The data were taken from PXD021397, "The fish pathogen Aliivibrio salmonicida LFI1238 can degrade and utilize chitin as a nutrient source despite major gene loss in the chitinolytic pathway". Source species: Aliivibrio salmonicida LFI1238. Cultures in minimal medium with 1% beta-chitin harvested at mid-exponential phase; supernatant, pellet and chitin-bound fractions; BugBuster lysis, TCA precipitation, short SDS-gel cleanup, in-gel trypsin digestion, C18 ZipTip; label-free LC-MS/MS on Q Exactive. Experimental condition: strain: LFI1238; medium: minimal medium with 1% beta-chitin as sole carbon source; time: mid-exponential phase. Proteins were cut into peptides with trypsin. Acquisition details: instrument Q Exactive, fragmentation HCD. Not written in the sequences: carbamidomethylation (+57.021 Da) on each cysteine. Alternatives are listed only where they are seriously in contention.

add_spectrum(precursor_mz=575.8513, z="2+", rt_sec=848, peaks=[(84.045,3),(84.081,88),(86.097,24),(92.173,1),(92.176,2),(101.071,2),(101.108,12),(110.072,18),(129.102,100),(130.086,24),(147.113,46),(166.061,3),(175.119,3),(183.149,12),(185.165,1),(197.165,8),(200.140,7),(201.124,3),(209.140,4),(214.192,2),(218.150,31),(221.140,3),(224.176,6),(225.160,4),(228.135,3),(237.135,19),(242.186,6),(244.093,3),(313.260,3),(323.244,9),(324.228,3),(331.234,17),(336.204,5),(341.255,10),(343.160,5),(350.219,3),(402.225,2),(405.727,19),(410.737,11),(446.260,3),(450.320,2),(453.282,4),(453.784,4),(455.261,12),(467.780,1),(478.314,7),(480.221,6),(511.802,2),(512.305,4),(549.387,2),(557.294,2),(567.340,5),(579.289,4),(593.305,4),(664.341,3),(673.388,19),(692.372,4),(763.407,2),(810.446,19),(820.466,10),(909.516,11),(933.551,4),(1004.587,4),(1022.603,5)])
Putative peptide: KLVHVQDIAK
Assignment confidence: secure
Mods: none | Mass error: +0.9 ppm | Share of listed intensity explained: 90% | Protein match: Flavodoxin (fldA, B6EHM0) | Position in protein: 29-38 | Precursor neutral mass: 1149.688 Da
What each peak is:
84.045  immonium Q-NH3
84.081  immonium K-NH3
86.097  immonium L/I
101.071  immonium Q
101.108  a1
110.072  immonium H
129.102  y1-H2O
130.086  y1-NH3
147.113  y1
200.140  y2-H2O
201.124  y2-NH3
209.140  int VH-CO
214.192  a2
218.150  y2
224.176  b2-H2O
225.160  b2-NH3
228.135  int VQ
237.135  int VH
242.186  b2
244.093  int QD
313.260  a3
323.244  b3-H2O
324.228  b3-NH3
331.234  y3
336.204  int VHV
341.255  b3
343.160  int VQD
350.219  int LVH
402.225  b7-NH3^2
405.727  y7^2
410.737  b7^2
446.260  y4
450.320  a4
455.261  y8^2
478.314  b4
480.221  int HVQD
511.802  y9^2
557.294  y5-NH3
567.340  parent-NH3^2
673.388  y6
810.446  y7
820.466  b7
909.516  y8
933.551  b8
1004.587  b9
1022.603  y9